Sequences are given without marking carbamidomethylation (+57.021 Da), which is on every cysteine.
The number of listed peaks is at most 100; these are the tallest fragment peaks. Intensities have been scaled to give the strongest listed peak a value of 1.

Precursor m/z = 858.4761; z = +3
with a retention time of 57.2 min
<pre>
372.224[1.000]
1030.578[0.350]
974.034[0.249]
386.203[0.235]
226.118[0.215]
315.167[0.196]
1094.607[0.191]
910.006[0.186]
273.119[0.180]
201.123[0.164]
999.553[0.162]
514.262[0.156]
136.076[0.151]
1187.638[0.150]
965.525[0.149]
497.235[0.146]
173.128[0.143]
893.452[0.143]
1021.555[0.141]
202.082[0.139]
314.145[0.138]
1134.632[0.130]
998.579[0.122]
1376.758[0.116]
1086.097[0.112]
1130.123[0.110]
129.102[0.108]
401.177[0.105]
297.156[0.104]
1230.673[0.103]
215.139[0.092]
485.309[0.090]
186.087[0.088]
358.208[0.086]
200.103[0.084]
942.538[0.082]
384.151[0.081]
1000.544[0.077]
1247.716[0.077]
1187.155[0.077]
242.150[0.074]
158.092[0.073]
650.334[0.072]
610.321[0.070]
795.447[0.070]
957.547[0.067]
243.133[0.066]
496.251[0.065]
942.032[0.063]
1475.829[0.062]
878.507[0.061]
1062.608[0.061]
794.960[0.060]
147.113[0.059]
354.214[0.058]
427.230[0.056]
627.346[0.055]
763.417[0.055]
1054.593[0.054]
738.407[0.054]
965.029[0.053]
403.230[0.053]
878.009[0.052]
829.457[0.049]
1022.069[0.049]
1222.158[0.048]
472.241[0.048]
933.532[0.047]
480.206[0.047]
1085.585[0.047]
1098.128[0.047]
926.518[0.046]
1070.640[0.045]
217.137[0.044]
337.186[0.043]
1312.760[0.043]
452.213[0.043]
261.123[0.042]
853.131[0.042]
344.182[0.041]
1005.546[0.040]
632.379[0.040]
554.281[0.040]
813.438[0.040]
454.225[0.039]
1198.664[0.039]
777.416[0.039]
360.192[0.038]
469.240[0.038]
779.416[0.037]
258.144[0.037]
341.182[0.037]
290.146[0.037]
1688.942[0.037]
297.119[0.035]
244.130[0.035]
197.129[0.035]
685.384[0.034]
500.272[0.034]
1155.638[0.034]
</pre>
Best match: ISNAQLQTELVEILKNM[Oxidation]FLPQK, very strong, 99%
Theoretical neutral mass: 2572.3935 Da
Matched intensity: 77%
Source protein: Cullin-5 (CUL5, Q93034)
Protein positions: 729-750
What each peak is: y_3 (372.224), y_17(2+) (1030.578), y_16(2+) (974.034), b_4 (386.203), int PQ (226.118), b_3 (315.167), y_18(2+) (1094.607), y_15(2+) (910.006), int SNA (273.119), b_2 (201.123), b_5 (514.262), y_16-NH3(2+) (965.525), b_5-NH3 (497.235), a_2 (173.128), y_7 (893.452), y_8 (1021.555), int SN (202.082), int NAQ (314.145), y_9 (1134.632), y_17-CH4SO(2+) (998.579), y_11 (1376.758), y_18-NH3(2+) (1086.097), y_19(2+) (1130.123), y_1-H2O (129.102), int SNAQ (401.177), b_3-H2O (297.156), int EL-CO (215.139), y_4 (485.309), int NA (186.087), a_4 (358.208), int AQ (200.103), y_16-CH4SO(2+) iso1 (942.538), y_10 (1247.716), y_20(2+) (1187.155), int QL (242.150), int NA-CO (158.092), b_6-NH3 (610.321), y_8-CH4SO (957.547), int EL (243.133), b_5-H2O (496.251), y_16-CH4SO(2+) (942.032), y_12 (1475.829), y_15-CH4SO(2+) iso1 (878.507), y_18-CH4SO(2+) (1062.608), y_13(2+) (794.960), y_1 (147.113), y_3-H2O (354.214), int NAQL (427.230), b_6 (627.346), y_16-H2O(2+) (965.029), y_15-CH4SO(2+) (878.009), y_7-CH4SO (829.457), y_17-NH3(2+) (1022.069), y_21-NH3(2+) (1222.158), int LQTE (472.241), y_19-CH4SO(2+) (1098.128), y_9-CH4SO (1070.640), y_11-CH4SO (1312.760), int TEL (344.182), y_5 (632.379), y_6 (779.416), y_2-NH3 (258.144)

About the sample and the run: Taxonomy: Homo sapiens. Digestion was done with trypsin. The spectra were recorded with HCD fragmentation.